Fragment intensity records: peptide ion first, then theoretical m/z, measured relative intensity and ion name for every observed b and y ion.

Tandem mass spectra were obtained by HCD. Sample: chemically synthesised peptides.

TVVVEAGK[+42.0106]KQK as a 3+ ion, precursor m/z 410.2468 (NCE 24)
147.113(1) y1,201.123(17) b2,300.192(1) b3,351.219(5) y6++,403.266(1) y3,415.740(12) y7++,465.274(26) y8++,514.809(100) y9++,
564.343(8) y10++,630.393(6) y5,701.430(11) y6,830.473(19) y7,929.541(2) y8

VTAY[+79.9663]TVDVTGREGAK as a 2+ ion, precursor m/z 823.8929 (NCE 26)
147.113(17) y1,201.123(6) b2,218.150(5) y2,275.171(20) y3,404.214(6) y4,515.190(25) b4,616.238(5) b5,617.337(31) y6,
688.316(29) y12++,715.306(19) b6,718.384(63) y7,723.835(100) y13++,774.359(69) y14++,817.453(80) y8,830.333(59) b7,929.402(17) b8,
932.480(49) y9,1031.548(23) y10,1132.596(33) y11,1372.614(8) b12,1446.662(9) y13,1500.673(8) b14

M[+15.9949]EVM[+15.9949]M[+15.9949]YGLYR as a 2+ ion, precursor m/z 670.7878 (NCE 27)
175.119(46) y1,277.085(46) b2,338.182(39) y2,376.154(56) b3,483.215(17) y7++,508.288(58) y4,523.189(16) b4,532.749(28) y8++,
818.387(43) y6,965.422(100) y7,1064.490(43) y8,1193.533(18) y9